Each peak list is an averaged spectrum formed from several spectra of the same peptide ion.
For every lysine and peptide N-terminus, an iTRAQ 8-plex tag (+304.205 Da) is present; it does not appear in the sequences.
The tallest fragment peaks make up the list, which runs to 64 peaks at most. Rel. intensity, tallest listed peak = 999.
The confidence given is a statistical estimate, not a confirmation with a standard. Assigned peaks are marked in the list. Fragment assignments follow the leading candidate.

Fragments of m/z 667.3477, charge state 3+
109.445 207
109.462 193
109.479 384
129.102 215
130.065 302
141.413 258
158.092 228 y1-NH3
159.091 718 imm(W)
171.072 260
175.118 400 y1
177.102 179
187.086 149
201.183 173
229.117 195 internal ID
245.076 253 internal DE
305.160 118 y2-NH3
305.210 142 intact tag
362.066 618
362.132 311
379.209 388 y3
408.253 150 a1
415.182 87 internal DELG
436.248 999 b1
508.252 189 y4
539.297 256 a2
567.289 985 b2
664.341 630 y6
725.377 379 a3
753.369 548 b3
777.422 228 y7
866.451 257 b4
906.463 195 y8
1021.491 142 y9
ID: MMWLIDELGVEGFR (confident)
Elemental formula: C84[13C]7H142N21[15N]O24S2
Calculated mass: 1999.0214 Da
Intensity explained: 70%
Cleavages seen: 11 of 13
Order not shown by the fragments: G9-V10, G12-F13

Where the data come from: The material is from Arabidopsis thaliana. Precursor fragmentation: HCD.